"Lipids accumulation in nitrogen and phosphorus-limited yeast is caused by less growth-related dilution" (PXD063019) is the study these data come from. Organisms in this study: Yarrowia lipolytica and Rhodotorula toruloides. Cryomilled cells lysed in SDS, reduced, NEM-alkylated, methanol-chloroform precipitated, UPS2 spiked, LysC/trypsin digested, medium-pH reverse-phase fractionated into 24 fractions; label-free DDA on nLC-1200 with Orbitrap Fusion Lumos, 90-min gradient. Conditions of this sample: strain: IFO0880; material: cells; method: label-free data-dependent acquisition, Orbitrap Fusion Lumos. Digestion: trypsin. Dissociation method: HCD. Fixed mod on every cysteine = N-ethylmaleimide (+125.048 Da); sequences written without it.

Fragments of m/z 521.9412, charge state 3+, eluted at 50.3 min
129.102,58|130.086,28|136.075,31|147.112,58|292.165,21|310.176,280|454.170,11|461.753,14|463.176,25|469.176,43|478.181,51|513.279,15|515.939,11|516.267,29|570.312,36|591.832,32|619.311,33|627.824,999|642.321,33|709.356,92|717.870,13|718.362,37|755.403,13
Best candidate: NRLEEILRDDYK - confident
Modified residues: none; Molecular formula: C67H110N20O23; Intensity explained: 89%; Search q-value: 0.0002; Precursor neutral mass: 1562.802 Da; Order taken from the database: N1-E4, L7-D9
Marked peaks:
- 147.112: y1
- 310.176: y2
- 461.753: y7++
- 513.279: b4
- 642.321: b5
- 755.403: b6
- 570.312: b9++
- 627.824: b10++
- 709.356: b11++
- 129.102: y1-H2O
- 130.086: y1-NH3
- 292.165: y2-H2O
- 619.311: b10-NH3++
- 515.939: prec-H2O+++
- 516.267: prec-NH3+++
- 136.075: imm Y